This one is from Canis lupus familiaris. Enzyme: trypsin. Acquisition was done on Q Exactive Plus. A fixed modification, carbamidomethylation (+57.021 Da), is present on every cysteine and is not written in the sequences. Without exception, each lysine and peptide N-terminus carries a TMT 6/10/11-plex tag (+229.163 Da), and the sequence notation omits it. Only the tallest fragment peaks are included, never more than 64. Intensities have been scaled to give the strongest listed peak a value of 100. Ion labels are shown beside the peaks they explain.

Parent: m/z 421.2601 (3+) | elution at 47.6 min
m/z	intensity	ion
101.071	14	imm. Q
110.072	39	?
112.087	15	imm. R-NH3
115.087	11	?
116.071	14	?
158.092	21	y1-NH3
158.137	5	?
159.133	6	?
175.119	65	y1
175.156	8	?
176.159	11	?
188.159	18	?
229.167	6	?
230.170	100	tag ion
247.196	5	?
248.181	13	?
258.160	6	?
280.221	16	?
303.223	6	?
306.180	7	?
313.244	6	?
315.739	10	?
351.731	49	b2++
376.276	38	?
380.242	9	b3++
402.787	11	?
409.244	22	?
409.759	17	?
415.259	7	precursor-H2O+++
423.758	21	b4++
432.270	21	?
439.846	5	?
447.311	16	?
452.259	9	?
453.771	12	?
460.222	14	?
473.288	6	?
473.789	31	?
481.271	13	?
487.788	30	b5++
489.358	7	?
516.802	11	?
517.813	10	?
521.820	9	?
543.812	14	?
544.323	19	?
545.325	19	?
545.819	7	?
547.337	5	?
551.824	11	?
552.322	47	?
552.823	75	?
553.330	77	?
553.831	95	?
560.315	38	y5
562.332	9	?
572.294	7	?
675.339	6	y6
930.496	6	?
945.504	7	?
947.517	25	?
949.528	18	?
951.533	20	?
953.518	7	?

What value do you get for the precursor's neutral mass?
In daltons, 1260.758, from (m/z − 1.00728) × 3.

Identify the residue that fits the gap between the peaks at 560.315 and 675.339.
Observed difference: 115.024. Matching residue: aspartate (D). Residue mass: 115.027.

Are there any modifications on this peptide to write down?
Negative.

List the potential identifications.
1. KDGSQLR | 99%